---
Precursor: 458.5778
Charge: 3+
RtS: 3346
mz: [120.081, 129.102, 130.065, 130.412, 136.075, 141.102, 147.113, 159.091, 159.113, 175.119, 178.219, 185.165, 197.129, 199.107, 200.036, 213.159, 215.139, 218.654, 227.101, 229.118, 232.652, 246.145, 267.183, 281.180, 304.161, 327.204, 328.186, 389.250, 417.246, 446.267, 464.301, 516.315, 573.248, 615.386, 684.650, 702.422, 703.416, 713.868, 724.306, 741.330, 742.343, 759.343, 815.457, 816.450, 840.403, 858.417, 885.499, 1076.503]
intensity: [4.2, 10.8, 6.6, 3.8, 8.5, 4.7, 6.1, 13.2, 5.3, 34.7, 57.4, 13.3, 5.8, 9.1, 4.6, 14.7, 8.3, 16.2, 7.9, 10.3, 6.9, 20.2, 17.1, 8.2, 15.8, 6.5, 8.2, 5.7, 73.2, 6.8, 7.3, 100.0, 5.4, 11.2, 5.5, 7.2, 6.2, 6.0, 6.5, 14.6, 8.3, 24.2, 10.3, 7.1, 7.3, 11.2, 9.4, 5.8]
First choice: K[GG]QWDSVVLER
Confidence: 0.99
Mods: a diglycine remnant of ubiquitin on K1; Chemical formula: C60H96N18O19; Error: +1.2 ppm; Intensity explained: 51%; Bond coverage: 6 of 9; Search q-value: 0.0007; Protein: Protein pelota homolog (PELO, Q9BRX2); Position in protein: 115-124; Protein's organism: Homo sapiens
Matched peaks: 159.091 [W immonium], 175.119 [y1], 185.165 [int. VL-28], 213.159 [int. VL], 304.161 [y2], 417.246 [y3], 516.315 [y4], 615.386 [y5], 702.422 [y6], 741.330 [b5-18], 759.343 [b5], 840.403 [b6-18], 858.417 [b6]

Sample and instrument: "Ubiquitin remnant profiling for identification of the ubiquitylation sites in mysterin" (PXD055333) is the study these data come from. Sample species: Homo sapiens. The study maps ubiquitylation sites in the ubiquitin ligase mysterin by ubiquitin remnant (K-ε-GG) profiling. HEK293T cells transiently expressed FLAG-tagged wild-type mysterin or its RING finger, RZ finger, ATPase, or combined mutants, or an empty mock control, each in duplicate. Proteins were proteolysed with trypsin. For these measurements the instrument was Orbitrap Fusion Lumos and fragmentation was done by HCD.